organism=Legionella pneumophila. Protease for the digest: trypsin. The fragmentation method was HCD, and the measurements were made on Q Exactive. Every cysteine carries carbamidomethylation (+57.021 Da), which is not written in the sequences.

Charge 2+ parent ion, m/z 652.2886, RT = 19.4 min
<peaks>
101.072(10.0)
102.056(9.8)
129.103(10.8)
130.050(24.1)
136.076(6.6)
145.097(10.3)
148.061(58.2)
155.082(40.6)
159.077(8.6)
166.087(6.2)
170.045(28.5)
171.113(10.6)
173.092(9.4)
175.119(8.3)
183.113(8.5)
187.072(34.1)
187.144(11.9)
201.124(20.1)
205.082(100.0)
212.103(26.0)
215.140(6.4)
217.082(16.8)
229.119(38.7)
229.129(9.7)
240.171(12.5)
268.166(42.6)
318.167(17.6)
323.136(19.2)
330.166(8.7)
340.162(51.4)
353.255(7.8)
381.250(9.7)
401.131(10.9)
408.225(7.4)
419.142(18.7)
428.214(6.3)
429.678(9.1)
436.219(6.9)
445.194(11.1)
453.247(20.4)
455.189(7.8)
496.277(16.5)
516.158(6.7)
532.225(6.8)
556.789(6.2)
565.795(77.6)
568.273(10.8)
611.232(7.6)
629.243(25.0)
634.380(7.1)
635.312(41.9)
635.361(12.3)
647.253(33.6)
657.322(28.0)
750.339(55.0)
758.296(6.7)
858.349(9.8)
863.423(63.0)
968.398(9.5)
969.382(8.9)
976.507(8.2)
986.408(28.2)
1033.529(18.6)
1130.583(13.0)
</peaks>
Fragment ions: 148.061 (y1 +Q[Deamidated]), 205.082 (y2 +G), 318.167 (y3 +L), 657.322 (y6 +PNQ), 229.119 (b2 +LD), 330.166 (b3 +T), 445.194 (b4 +D), 532.225 (b5 +S), 647.253 (b6 +D), 858.349 (b8 +PN), 986.408 (b9 +Q), 130.050 (y1-H2O), 187.072 (y2-H2O), 428.214 (y4-H2O), 629.243 (b6-H2O), 968.398 (b9-H2O), 969.382 (b9-NH3), 201.124 (a2), 340.162 (int. PNQ), 419.142 (int. DTDS), 453.247 (int. PNQL), 455.189 (int. DPNQ), 101.072 (immonium Q)
Call: LDTDSDPNQLGQ[Deamidated] [firm, 99%]
Modifications: deamidation on Q12; Formula: C52H82N14O25; Precursor mass error: +3.9 ppm; Intensity explained: 45%; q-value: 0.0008; Order not fixed by the main ion series: L1-D2, P7-N8